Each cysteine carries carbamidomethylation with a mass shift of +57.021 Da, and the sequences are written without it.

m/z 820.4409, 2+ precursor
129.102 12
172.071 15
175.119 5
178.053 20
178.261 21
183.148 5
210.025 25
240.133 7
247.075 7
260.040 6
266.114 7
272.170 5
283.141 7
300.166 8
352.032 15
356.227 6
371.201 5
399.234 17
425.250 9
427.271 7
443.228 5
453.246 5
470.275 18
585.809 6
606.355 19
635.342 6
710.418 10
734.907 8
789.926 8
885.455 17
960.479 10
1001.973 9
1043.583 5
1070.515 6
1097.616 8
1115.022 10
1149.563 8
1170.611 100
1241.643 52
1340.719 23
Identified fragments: 175.119 (y1+), 960.479 (y9+), 1170.611 (y11+), 585.809 (y11++), 1241.643 (y12+), 1340.719 (y13+), 734.907 (y14++), 172.071 (b1+), 300.166 (b2+), 399.234 (b3+), 470.275 (b4+), 885.455 (y8-H2O+), 443.228 (y8-H2O++), 283.141 (b2-NH3+), 453.246 (b4-NH3+), 272.170 (a2+)
Putative peptide: [Carbamyl]-QKVAPLGAELQESAR (confidence 0.40); alternatively another sequence or form (confidence 0.60)
Observed mass: 1638.867 Da

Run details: This sample is of Mus musculus origin. Enzyme: trypsin. The instrument was Orbitrap Fusion Lumos, and the fragmentation method was HCD.